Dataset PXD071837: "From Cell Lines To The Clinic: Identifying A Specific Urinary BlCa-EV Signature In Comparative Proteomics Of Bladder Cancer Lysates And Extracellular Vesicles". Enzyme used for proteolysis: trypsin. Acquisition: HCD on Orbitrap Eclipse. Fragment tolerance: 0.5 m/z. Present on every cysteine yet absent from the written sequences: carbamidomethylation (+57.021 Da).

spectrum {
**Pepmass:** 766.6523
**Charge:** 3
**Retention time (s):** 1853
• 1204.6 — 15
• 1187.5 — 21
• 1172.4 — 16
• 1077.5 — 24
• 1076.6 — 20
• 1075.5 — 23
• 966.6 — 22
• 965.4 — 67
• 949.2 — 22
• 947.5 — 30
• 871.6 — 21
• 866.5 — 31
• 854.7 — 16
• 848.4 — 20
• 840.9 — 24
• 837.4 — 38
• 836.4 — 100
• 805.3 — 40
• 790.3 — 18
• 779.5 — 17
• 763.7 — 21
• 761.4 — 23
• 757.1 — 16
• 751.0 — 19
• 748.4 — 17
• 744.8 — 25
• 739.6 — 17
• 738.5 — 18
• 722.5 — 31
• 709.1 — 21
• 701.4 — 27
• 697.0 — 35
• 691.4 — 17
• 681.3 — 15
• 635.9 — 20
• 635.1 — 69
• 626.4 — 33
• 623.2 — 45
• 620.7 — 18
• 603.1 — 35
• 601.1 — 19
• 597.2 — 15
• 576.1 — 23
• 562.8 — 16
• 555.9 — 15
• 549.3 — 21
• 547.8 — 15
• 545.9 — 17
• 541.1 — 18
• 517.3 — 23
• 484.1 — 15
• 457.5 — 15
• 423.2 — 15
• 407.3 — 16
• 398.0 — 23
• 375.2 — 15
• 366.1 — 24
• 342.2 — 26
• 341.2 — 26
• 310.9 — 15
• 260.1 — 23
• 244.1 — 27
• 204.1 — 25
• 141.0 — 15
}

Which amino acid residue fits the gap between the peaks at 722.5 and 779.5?
Between the peaks lies a gap of 57.0, matching glycine (G), for which the residue mass is 57.0.

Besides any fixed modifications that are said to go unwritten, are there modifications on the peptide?
None.

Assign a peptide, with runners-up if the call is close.
AGDMGNCVSGQQQEGGVSEEMK (prob. 0.99)

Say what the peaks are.
* 204.1 = y3²⁺
* 244.1 = b3
* 260.1 = y2-H2O
* 375.2 = b4
* 407.3 = y3
* 603.1 = b12²⁺
* 623.2 = y5
* 722.5 = y6
* 738.5 = y14-H2O²⁺
* 761.4 = y7-H2O
* 779.5 = y7
* 805.3 = b8
* 836.4 = y8
* 837.4 = y8 M+1
* 965.4 = y9
* 966.6 = y9 M+1
* 1077.5 = b11
* 1187.5 = b12-H2O
* 1204.6 = y11-NH3